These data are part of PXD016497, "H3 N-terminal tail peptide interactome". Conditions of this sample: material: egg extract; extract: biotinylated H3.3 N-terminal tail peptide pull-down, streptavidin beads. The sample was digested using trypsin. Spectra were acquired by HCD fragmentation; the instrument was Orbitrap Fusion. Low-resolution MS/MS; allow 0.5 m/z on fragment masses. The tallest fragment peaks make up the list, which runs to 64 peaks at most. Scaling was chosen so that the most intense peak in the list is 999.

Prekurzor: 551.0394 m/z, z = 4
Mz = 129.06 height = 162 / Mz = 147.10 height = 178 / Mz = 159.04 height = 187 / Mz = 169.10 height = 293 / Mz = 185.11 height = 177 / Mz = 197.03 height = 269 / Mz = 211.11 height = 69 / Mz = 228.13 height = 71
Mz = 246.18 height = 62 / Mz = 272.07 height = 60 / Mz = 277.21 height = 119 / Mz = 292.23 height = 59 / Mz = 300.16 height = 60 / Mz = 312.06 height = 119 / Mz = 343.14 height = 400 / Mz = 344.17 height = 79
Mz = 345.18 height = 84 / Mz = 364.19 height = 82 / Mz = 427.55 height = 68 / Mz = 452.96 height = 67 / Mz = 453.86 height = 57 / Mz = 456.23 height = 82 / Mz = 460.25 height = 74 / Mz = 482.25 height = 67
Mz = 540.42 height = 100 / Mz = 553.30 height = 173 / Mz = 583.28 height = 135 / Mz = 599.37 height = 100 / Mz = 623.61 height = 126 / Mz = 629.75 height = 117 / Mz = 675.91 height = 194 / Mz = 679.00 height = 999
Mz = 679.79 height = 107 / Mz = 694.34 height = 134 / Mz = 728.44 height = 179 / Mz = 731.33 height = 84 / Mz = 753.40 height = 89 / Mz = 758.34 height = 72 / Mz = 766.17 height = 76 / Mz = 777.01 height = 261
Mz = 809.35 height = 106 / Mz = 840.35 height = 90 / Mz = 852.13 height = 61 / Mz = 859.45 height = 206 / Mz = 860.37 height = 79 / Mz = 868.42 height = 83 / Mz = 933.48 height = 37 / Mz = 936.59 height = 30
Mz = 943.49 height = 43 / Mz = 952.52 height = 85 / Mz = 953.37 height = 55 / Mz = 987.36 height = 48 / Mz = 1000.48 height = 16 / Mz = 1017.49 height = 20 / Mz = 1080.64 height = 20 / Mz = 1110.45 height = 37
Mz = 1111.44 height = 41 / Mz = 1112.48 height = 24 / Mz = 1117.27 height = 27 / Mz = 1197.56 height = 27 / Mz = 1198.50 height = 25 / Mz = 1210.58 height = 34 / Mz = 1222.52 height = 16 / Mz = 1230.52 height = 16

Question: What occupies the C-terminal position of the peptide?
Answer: That is arginine (R).

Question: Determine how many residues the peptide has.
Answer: Peptide length = 19 residues.

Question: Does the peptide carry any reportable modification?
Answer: Negative.

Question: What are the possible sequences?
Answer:
1) IAIWTTEFENKDAVTHIGR (0.99)

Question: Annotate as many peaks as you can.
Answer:
y3: 345.18
y4: 482.25
y5: 583.28
y5^2: 292.23
y7: 753.40
y8: 868.42
y10: 1110.45
y12^2: 694.34
y13^2: 758.34
y14^2: 809.35
y15^2: 859.45
y16^2: 952.52
b2: 185.11
y16-H2O^2: 943.49
a4: 456.23
Imm-W: 159.04

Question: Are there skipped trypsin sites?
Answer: It contains 1, located after K11.

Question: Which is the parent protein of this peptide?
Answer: Eukaryotic translation initiation factor 4E (eif4e, P48597), residues 159 to 177 (other genes whose proteins hold it: 1).

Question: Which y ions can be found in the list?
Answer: y3, y4, y5, y7, y8, y10, y12, y13, y14, y15 and y16.